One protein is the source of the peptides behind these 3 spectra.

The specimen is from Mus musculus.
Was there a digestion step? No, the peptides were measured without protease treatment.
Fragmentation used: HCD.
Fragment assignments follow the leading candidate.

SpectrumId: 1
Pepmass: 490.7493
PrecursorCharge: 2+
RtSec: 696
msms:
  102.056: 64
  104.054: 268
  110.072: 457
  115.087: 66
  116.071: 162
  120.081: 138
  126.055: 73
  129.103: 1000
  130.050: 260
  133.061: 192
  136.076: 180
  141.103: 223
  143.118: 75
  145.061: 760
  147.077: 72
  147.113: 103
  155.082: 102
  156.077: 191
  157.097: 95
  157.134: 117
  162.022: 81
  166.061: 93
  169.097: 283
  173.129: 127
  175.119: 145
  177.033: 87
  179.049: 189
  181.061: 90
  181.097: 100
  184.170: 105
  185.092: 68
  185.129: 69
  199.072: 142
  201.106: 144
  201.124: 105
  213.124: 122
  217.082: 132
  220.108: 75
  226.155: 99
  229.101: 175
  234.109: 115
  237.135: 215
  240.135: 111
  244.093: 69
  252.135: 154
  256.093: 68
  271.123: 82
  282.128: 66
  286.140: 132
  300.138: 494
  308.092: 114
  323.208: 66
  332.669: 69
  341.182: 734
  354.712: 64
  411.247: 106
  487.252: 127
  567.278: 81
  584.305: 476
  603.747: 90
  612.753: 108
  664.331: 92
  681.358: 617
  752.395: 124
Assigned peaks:
mz,ion
133.061,y1 +N
487.252,y4 +PKE
584.305,y5 +P
681.358,y6 +P
341.182,y6^2
752.395,y7 +A
229.101,b2 +MP
300.138,b3 +A
244.093,y2-H2O
567.278,y5-NH3
664.331,y6-NH3
332.669,y6-NH3^2
282.128,b3-H2O
201.106,a2
323.208,int. PPK
102.056,immonium E
104.054,immonium M
Peptide call: MPAPPPKEN, firm, 99%

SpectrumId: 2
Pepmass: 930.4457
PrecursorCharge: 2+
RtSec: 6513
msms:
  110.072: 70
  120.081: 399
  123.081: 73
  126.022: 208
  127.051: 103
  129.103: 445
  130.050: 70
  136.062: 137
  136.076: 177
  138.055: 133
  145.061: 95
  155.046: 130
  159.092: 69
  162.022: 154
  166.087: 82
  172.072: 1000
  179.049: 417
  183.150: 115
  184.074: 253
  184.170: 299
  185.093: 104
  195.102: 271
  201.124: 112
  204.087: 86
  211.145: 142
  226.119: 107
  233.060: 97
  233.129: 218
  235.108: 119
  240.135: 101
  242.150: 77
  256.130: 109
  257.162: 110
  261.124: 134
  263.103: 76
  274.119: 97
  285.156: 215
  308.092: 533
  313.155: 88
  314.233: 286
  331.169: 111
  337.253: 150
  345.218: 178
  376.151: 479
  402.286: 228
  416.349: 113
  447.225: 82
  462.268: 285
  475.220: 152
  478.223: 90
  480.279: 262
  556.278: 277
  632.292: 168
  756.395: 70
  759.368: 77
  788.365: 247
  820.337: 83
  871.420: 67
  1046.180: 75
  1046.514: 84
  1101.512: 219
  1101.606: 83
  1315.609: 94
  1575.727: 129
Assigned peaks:
mz,ion
166.087,y1 +F
313.155,y2 +F
556.278,y4 +KD
756.395,y6 +SI
871.420,y7 +D
1101.512,y9 +TE
1315.609,y11 +DV
1575.727,y13 +PY
788.365,y13^2
172.072,b2 +GN
285.156,b3 +L
759.368,b7
155.046,b2-NH3
257.162,a3
376.151,int. PYD
475.220,int. PYDV
120.081,immonium F
136.076,immonium Y
Peptide call: GNLPYDVTEDSIKDFF, good, 90%

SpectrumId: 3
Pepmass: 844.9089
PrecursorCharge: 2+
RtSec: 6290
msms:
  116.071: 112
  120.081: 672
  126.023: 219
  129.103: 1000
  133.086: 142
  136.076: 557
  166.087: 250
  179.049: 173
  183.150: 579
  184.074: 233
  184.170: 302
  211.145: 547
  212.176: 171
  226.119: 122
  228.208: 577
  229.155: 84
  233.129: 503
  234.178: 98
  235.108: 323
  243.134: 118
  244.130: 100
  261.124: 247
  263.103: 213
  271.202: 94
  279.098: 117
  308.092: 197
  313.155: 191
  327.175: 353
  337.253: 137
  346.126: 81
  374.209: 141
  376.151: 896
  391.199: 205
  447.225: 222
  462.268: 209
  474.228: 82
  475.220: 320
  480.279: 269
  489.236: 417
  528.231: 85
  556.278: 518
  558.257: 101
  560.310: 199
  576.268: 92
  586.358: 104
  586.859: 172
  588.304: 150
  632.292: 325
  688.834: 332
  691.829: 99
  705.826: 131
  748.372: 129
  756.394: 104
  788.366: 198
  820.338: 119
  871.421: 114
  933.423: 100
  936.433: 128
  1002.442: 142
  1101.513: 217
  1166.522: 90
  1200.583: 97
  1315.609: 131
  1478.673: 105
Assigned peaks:
mz,ion
166.087,y1 +F
313.155,y2 +F
556.278,y4 +KD
756.394,y6 +SI
871.421,y7 +D
1101.513,y9 +TE
1200.583,y10 +V
1315.609,y11 +D
1478.673,y12 +Y
788.366,y13^2 +P
211.145,b2 +LP
374.209,b3 +Y
489.236,b4 +D
588.304,b5 +V
933.423,b8 +TED
688.834,b12^2
1002.442,b9-H2O
183.150,a2
560.310,a5
346.126,int. TED
376.151,int. PYD
391.199,int. KDF
475.220,int. PYDV
576.268,int. PYDVT
120.081,immonium F
136.076,immonium Y
Peptide call: LPYDVTEDSIKDFF, firm, 99%

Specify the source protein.
Eukaryotic translation initiation factor 4B (Eif4b, Q8BGD9).

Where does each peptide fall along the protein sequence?
GNLPYDVTEDSIKDFF (101-116), LPYDVTEDSIKDFF (103-116), MPAPPPKEN (474-482).

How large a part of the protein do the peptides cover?
25 of its 611 residues (4%).